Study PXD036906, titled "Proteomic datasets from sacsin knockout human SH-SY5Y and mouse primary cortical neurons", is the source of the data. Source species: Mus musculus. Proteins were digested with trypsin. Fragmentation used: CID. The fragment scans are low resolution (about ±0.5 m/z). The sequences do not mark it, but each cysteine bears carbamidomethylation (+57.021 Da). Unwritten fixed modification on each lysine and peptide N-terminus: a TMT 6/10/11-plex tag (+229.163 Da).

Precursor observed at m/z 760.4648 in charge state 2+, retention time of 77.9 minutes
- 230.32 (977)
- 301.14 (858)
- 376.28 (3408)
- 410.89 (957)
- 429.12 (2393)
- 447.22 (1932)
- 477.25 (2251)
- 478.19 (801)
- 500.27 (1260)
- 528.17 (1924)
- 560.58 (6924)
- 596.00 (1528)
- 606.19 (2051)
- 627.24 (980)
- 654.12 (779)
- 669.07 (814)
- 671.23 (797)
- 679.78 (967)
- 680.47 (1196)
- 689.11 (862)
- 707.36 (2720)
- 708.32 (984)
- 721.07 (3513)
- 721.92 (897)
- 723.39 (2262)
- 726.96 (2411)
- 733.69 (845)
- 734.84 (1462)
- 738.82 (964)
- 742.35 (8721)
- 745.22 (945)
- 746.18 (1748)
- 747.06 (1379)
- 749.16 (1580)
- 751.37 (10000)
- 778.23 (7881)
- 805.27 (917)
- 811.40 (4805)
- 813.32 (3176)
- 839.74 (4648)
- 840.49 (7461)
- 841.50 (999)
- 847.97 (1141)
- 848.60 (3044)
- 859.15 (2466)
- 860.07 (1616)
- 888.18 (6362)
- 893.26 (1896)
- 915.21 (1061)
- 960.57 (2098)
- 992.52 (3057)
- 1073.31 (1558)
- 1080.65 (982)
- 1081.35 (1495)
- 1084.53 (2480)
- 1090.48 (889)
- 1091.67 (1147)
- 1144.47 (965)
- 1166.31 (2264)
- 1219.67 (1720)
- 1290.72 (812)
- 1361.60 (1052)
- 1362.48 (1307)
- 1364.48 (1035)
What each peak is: 376.28 -> y1 +K; 447.22 -> y2 +A; 560.58 -> y3 +L; 707.36 -> y4 +F; 778.23 -> y5 +A; 893.26 -> y6 +D; 992.52 -> y7 +V; 1091.67 -> y8 +V; 1219.67 -> y9 +Q; 301.14 -> b1 +A; 429.12 -> b2 +Q; 528.17 -> b3 +V; 627.24 -> b4 +V; 742.35 -> b5 +D; 813.32 -> b6 +A; 960.57 -> b7 +F; 1144.47 -> b9 +LA; 500.27 -> a3; 751.37 -> precursor-H2O^2+; 708.32 -> y4 M+1
Peptide: AQVVDAFLAK 0.99
Modified residues: only the fixed ones; Theoretical neutral mass: 1518.9176 Da; Precursor mass error: -1.7 ppm; Share of listed intensity explained: 44%; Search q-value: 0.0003; From protein: Conserved oligomeric Golgi complex subunit 6 (Cog6, Q8R3I3); Protein positions: 150-159; Organism: Mus musculus; Stretches of unproven order: none